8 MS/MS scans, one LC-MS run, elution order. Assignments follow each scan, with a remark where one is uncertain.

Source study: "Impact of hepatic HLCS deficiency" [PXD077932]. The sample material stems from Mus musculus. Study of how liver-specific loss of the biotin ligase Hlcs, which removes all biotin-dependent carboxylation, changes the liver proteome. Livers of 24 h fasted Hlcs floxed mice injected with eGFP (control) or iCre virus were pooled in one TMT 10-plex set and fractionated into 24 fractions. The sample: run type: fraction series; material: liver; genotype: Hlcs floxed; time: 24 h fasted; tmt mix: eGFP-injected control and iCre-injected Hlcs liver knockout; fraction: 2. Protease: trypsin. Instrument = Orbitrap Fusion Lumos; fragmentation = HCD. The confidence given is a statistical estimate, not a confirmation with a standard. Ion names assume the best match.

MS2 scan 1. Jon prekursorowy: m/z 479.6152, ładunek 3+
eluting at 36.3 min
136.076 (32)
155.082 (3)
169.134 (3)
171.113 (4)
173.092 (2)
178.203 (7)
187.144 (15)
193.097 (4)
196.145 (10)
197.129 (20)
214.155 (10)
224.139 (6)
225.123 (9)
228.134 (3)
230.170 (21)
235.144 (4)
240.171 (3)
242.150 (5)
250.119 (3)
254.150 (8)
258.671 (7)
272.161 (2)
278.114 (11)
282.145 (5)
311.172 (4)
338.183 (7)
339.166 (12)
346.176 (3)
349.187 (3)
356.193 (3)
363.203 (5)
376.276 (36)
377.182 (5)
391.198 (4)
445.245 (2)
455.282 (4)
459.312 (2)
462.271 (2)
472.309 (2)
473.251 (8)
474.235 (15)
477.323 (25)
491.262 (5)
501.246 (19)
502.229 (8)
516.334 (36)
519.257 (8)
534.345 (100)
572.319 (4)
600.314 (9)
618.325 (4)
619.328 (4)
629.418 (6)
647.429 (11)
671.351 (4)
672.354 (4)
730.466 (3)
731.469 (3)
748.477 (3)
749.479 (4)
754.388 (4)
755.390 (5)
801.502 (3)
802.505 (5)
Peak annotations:
136.076: Imm-Y
155.082: int(AT-H2O)
171.113: int(LG)
173.092: int(AT)
214.155: a2
224.139: b2-H2O
225.123: b2-NH3
228.134: int(LGG)
230.170: cleaved tag
242.150: b2
254.150: int(VAT-H2O)
258.671: y3-H2O^2
272.161: int(VAT)
278.114: int(GGY)
282.145: b3-NH3
338.183: b4-H2O
339.166: b4-NH3
356.193: b4
376.276: y1
377.182: int(GGYV)
391.198: int(LGGY)
459.312: y2-H2O
477.323: y2
491.262: a5
501.246: b5-H2O
502.229: b5-NH3
516.334: y3-H2O
519.257: b5
534.345: y3
600.314: b6-H2O
618.325: b6
629.418: y4-H2O
647.429: y4
671.351: b7-H2O
730.466: y5-H2O
748.477: y5
801.502: y6-H2O
Call: QLGGYVATIGTK(tmt)
P(correct): 99%
Alternative assignments: -
Calculated mass: 1435.8238 Da; Precursor mass error: +0.0 ppm; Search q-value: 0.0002; From protein: Regucalcin (Rgn, Q64374); Protein's organism: Mus musculus; Precursor neutral mass: 1435.824 Da; Residues the ladder does not order: Q1-L2

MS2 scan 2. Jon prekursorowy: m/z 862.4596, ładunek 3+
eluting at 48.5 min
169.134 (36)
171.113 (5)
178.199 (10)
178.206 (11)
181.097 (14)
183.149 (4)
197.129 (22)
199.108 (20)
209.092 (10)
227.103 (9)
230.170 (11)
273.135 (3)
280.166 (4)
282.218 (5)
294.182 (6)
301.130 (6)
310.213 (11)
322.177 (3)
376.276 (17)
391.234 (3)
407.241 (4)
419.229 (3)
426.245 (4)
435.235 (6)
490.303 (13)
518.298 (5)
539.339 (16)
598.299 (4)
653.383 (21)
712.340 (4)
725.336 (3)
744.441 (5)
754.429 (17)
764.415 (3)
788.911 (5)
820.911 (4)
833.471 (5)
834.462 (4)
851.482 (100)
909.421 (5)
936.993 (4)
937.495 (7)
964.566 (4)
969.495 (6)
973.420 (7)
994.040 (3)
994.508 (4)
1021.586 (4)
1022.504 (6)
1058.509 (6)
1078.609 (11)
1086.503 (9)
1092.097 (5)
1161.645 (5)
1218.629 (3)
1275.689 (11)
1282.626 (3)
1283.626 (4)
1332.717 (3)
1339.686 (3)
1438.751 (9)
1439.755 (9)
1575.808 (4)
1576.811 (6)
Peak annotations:
169.134: int(PV-CO)
171.113: int(GI)
197.129: int(PV)
199.108: a2
209.092: b2-H2O
227.103: b2
230.170: cleaved tag
273.135: int(HY-CO)
301.130: int(HY)
310.213: int(IPV)
322.177: b3-H2O
376.276: y1
419.229: b4-H2O
426.245: y5^2
435.235: int(PTVH)
518.298: b5-H2O
539.339: y2
598.299: int(PTVHY)
653.383: y3
712.340: int(PTVHYN)
754.429: y4
833.471: y5-H2O
834.462: y5-NH3
851.482: y5
964.566: y6
1021.586: y7
1078.609: y8
1161.645: y9-CH4SO
1275.689: y10-CH4SO
1339.686: y10
1438.751: y11-CH4SO
1439.755: y11-CH4SO isotope
1575.808: y12-CH4SO
1576.811: y12-CH4SO isotope
Call: EPIPVLPTVHYNM(ox)GGIPTNYK(tmt)
P(correct): 98%
Alternative assignments: -
Calculated mass: 2584.3562 Da; Precursor mass error: +0.3 ppm; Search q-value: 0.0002; From protein: Succinate dehydrogenase [ubiquinone] flavoprotein subunit, mitochondrial (Sdha, Q8K2B3); Protein's organism: Mus musculus; Precursor neutral mass: 2584.357 Da; Residues the ladder does not order: E1-P2, I3-Y11, N12-M13

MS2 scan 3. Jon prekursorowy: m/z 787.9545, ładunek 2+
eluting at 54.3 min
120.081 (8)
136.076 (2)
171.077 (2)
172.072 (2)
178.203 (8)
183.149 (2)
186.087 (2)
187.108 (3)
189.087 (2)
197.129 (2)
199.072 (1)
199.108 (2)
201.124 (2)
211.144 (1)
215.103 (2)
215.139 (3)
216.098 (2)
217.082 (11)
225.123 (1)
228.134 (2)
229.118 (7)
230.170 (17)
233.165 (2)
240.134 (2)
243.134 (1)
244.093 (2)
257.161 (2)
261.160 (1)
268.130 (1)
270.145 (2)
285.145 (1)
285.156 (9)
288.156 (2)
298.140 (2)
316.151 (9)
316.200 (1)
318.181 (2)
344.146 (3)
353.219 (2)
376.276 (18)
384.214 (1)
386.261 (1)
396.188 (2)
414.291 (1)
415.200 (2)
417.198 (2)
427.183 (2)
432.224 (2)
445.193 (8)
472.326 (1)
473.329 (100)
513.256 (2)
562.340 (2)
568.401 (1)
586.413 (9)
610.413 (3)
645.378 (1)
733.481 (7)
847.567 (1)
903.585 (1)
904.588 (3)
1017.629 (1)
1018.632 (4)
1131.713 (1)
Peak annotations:
120.081: Imm-F
172.072: int(NG)
183.149: int(IP-CO)
187.108: int(DV-CO)
189.087: a2
199.072: b2-H2O
201.124: int(VE-CO)
211.144: int(IP)
215.103: int(DV)
215.139: int(EI-CO)
217.082: b2
225.123: int(EI-H2O)
228.134: int(IN)
229.118: int(VE)
230.170: cleaved tag
233.165: int(LF-CO)
243.134: int(EI)
261.160: int(LF)
285.156: int(ING)
288.156: a3
298.140: b3-H2O
316.151: b3
318.181: int(GLF)
344.146: int(DVE)
376.276: y1
417.198: a4
427.183: b4-H2O
432.224: int(NGLF)
445.193: b4
473.329: y2
568.401: y3-H2O
586.413: y3
733.481: y4
903.585: y6
1017.629: y7
Call: TDVEINGLFIPK(tmt)
P(correct): 99%
Alternative assignments: -
Calculated mass: 1573.8918 Da; Precursor mass error: +1.6 ppm; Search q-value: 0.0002; From protein: Cytochrome P450 3A13 (Cyp3a13, Q64464); Protein's organism: Mus musculus; Precursor neutral mass: 1573.894 Da; Residues the ladder does not order: T1-D2, G7-L8

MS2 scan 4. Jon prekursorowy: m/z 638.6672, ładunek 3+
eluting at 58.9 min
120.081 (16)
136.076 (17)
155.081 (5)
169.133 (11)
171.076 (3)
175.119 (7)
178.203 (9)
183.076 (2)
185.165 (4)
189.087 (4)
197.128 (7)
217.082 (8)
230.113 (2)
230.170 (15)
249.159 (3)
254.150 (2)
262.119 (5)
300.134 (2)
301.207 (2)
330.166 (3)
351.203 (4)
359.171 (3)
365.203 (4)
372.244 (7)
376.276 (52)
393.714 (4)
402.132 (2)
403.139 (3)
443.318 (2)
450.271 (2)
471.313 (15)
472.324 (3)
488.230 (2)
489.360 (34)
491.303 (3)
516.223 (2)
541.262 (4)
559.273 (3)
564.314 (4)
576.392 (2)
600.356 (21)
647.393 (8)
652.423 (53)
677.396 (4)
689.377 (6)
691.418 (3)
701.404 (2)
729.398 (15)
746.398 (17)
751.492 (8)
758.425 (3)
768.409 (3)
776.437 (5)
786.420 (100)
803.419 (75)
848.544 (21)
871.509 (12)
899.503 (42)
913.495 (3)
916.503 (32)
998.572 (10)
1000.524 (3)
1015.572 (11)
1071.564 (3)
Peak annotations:
120.081: Imm-F
136.076: Imm-Y
189.087: a2
217.082: b2
230.113: int(TGA)
230.170: cleaved tag
330.166: b3
376.276: y1
489.360: y2
541.262: b6-H2O
559.273: b6
652.423: y3
751.492: y4
848.544: y5
Call: TDLTGAFNMDPVYLK(tmt)
P(correct): 99%
Alternative assignments: -
Calculated mass: 1912.9807 Da; Precursor mass error: -0.5 ppm; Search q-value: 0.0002; From protein: Aromatic-L-amino-acid decarboxylase (Ddc, O88533); Protein's organism: Mus musculus; Precursor neutral mass: 1912.980 Da; Residues the ladder does not order: T1-D2, T4-A6, F7-D10

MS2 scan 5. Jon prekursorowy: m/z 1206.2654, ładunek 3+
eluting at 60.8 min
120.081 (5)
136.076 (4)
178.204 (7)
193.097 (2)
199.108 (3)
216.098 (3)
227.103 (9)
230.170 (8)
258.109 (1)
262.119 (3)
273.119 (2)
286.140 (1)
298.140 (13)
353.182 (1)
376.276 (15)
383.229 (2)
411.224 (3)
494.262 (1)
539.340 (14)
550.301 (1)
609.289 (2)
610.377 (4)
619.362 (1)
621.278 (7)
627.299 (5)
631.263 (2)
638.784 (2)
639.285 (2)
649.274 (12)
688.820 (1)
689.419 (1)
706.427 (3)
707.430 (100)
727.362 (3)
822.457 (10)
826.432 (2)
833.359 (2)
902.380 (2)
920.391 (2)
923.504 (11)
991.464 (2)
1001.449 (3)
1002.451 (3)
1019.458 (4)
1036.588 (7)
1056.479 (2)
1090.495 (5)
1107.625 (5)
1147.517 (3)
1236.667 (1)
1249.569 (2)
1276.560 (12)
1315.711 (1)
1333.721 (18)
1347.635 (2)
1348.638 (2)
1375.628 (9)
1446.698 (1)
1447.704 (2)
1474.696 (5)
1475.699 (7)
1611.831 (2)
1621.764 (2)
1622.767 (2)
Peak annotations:
120.081: Imm-F
136.076: Imm-Y
193.097: a2
199.108: int(PE-CO)
216.098: int(NT)
227.103: int(PE)
230.170: cleaved tag
258.109: int(AGE)
262.119: int(FN)
273.119: int(NTG)
286.140: int(GEV)
298.140: int(PEA)
376.276: y1
411.224: int(PEAL)
539.340: y2
610.377: y3
621.278: a6
627.299: int(PEALTD)
631.263: b6-H2O
638.784: b13^2
639.285: b13^2 isotope
649.274: b6
689.419: y4-H2O
707.430: y4
822.457: y5
833.359: b8
902.380: b9-H2O
920.391: b9
923.504: y6
991.464: a10
1001.449: b10-H2O
1002.451: b10-H2O isotope
1019.458: b10
1036.588: y7
1090.495: b11
1107.625: y8
1147.517: b12
1236.667: y9
1276.560: b13
1315.711: y10-H2O
1333.721: y10
1347.635: b27^2
1375.628: b14
1446.698: a15
1447.704: a15 isotope
1474.696: b15
1475.699: b15 isotope
1621.764: b16
1622.767: b16 isotope
Call: GYSFGHPSSVAGEVVFNTGLGGYPEALTDPAYK(tmt)
P(correct): 99%
Alternative assignments: -
Calculated mass: 3615.7725 Da; Precursor mass error: +0.5 ppm; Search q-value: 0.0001; From protein: Carbamoyl-phosphate synthase [ammonia], mitochondrial (Cps1, Q8C196); Protein's organism: Mus musculus; Precursor neutral mass: 3615.774 Da; Residues the ladder does not order: G1-H6, P7-S8, N17-Y23

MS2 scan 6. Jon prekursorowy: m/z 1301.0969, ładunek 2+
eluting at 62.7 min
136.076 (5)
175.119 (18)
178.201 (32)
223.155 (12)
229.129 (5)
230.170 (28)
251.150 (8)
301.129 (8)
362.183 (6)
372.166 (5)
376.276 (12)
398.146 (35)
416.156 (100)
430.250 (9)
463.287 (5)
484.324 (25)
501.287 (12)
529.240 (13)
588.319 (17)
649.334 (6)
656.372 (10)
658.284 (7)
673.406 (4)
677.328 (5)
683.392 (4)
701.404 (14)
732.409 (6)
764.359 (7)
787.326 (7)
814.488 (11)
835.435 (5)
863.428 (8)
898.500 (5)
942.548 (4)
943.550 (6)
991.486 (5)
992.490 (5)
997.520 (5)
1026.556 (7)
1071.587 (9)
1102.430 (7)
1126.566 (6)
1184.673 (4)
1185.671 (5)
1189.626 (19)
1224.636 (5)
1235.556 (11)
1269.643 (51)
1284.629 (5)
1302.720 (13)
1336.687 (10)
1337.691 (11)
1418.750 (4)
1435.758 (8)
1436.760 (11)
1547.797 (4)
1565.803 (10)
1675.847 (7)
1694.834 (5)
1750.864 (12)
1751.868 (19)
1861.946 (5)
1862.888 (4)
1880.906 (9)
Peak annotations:
136.076: Imm-Y
175.119: y1
398.146: b3-H2O
416.156: b3
484.324: y4-CH4SO
529.240: b4
656.372: y6-CH4SO
658.284: b5
787.326: b6
898.500: y8-CH4SO
1026.556: y9-CH4SO
1102.430: b9
1189.626: y10-CH4SO
1336.687: y11-CH4SO
1337.691: y11-CH4SO isotope
1435.758: y12-CH4SO
1436.760: y12-CH4SO isotope
1750.864: y15-CH4SO
1751.868: y15-CH4SO isotope
Call: DYHIEEGEEVFYQLEGDM(ox)ILR
P(correct): 80%
Alternative assignments: -
Precursor neutral mass: 2600.179 Da

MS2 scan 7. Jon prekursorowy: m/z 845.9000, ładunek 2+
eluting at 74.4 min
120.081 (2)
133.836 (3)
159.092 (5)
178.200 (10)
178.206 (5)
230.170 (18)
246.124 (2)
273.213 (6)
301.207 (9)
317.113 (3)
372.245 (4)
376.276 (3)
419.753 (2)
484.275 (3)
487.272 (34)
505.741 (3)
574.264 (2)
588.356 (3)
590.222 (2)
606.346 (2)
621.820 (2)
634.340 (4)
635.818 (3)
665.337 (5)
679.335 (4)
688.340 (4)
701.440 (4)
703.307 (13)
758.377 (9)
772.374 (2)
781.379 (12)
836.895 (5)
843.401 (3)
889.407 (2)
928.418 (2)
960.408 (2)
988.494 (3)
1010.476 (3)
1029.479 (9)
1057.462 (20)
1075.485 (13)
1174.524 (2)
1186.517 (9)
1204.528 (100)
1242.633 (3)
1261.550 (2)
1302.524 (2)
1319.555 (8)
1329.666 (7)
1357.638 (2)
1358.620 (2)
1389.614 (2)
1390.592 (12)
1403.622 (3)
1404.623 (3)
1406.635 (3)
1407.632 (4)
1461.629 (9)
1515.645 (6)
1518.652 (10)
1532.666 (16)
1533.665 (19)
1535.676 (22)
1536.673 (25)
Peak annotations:
120.081: Imm-F
159.092: Imm-W
230.170: cleaved tag
273.213: a1
301.207: b1
372.245: b2
487.272: b3
590.222: y4
606.346: a4
634.340: b4
703.307: y5
836.895: p-H2O^2
960.408: y7
988.494: b7
1057.462: y8
1186.517: y9-H2O
1204.528: y9
1302.524: y10-NH3
1319.555: y10
1390.592: y11
Call: (tmt)-AADFPQELFSWE with a sodium ion in place of a proton (+21.982 Da); the site is not settled
P(correct): 90%
Alternative assignments: -
From protein: Sulfotransferase 2A8 (Sult2a8, Q8BGL3); Protein's organism: Mus musculus; Precursor neutral mass: 1689.785 Da

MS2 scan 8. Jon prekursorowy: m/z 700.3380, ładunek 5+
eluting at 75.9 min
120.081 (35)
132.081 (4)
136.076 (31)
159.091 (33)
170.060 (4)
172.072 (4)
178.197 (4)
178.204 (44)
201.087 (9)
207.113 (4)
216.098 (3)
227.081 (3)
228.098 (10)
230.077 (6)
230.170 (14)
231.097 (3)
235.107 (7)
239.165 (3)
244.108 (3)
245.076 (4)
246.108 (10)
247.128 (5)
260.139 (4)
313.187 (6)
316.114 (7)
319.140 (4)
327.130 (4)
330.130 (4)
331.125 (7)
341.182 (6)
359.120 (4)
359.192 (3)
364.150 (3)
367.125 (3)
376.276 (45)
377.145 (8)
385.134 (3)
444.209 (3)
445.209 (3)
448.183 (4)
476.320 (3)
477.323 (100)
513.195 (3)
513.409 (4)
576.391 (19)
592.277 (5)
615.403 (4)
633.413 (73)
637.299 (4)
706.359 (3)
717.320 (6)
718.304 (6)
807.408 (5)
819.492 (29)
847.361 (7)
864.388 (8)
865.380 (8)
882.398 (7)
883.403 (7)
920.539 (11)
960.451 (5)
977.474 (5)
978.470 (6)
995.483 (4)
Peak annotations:
120.081: Imm-F
136.076: Imm-Y
159.091: Imm-W
172.072: int(GN)
201.087: int(EA)
207.113: int(AY-CO)
216.098: int(TN)
228.098: b3-H2O
230.077: int(DN)
230.170: cleaved tag
231.097: int(ET)
235.107: int(AY)
239.165: y2^2
244.108: int(WG)
245.076: int(DE)
246.108: b3
316.114: int(DEA)
319.140: int(FGN)
330.130: int(AEE)
331.125: int(TND)
341.182: b4-H2O
359.120: int(NDE)
359.192: b4
364.150: int(EAY)
376.276: y1
377.145: int(FDN)
444.209: int(ITND)
448.183: int(EFGN)
477.323: y2
576.391: y3
615.403: y4-H2O
633.413: y4
717.320: b7-H2O
718.304: b7-NH3
819.492: y5
864.388: b8-H2O
865.380: b8-NH3
882.398: b8
883.403: b8 isotope
920.539: y6
977.474: b9-H2O
978.470: b9-H2O isotope
995.483: b9
Call: SGTIFDNFLITNDEAYAEEFGNETWGVTK(tmt)
P(correct): 90%
Alternative assignments: -
Calculated mass: 3496.6514 Da; Precursor mass error: +0.6 ppm; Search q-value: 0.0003; From protein: Calreticulin (Calr, P14211); Protein's organism: Mus musculus; Precursor neutral mass: 3496.654 Da; Residues the ladder does not order: S1-T3, F5-F8, I10-E23